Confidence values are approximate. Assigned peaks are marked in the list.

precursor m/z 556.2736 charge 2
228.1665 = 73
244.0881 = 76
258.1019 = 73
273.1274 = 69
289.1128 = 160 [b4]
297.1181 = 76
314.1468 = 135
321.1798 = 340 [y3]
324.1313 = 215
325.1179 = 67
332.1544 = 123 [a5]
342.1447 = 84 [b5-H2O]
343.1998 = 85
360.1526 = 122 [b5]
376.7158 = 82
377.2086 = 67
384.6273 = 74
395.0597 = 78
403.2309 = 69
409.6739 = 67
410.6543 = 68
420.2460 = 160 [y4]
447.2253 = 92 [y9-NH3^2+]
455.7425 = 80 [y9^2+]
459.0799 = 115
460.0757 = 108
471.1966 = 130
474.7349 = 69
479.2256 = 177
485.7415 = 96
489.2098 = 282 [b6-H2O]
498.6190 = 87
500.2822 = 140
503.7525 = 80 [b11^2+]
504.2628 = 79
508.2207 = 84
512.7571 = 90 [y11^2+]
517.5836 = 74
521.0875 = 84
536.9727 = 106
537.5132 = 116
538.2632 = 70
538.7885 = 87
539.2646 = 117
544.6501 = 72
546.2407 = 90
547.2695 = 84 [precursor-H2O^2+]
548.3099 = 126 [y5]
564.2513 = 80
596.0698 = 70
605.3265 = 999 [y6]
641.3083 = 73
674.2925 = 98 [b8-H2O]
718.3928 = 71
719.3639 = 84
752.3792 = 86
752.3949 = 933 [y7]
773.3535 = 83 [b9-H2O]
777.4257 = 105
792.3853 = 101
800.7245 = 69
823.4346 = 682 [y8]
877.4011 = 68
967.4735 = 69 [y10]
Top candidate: SGGSAFGQVKSS
ID confidence: firm
Modifications: none | Theoretical neutral mass: 1110.5306 Da | Precursor mass error: +1.9 ppm | Bonds covered: 10 of 11 | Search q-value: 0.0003

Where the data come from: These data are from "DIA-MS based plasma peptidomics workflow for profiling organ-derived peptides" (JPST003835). The sample originates from Mus musculus. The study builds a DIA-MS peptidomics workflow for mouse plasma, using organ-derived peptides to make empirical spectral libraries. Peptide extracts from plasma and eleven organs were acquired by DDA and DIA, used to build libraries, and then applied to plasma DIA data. Recorded for this sample: material: muscle; extract: endogenous peptide extract. The peptides were not produced by a protease digestion step. Analysis was carried out on timsTOF HT.